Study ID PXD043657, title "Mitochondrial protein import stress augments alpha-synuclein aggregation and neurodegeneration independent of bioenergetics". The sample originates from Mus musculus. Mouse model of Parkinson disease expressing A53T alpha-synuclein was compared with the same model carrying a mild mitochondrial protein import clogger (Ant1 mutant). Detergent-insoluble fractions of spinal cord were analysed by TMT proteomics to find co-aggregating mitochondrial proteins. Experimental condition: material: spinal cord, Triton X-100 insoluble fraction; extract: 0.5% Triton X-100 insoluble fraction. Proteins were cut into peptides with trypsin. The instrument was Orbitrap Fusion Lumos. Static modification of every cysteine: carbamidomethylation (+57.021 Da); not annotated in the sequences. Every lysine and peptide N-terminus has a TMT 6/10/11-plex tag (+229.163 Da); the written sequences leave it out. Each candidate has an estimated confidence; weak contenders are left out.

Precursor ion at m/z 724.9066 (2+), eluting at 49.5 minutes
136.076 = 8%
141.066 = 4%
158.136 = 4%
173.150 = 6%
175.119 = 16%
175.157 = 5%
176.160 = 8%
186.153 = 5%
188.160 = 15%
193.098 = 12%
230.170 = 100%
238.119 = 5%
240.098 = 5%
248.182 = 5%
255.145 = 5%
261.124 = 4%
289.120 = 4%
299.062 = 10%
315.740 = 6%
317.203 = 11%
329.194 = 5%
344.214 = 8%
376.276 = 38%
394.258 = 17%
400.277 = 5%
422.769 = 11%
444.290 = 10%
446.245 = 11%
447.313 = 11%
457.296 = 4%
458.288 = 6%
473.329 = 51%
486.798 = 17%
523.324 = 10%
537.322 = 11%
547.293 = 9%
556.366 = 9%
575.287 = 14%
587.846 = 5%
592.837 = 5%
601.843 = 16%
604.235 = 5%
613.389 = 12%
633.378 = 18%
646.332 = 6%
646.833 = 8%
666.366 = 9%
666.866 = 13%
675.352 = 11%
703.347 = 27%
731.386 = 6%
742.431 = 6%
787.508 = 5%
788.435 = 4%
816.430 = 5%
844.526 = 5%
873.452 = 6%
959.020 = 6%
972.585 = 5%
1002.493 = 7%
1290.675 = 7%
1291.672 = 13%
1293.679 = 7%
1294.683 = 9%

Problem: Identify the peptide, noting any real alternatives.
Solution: SEEQIGEAK
Certainty: confident

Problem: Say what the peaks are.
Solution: 230.170 whole tag, 317.203 b(1), 376.276 y(1), 446.245 b(2), 447.313 y(2), 547.293 a(3), 575.287 b(3), 633.378 y(4), 675.352 a(4), 703.347 b(4), 788.435 a(5), 816.430 b(5), 873.452 b(6), 1002.493 b(7)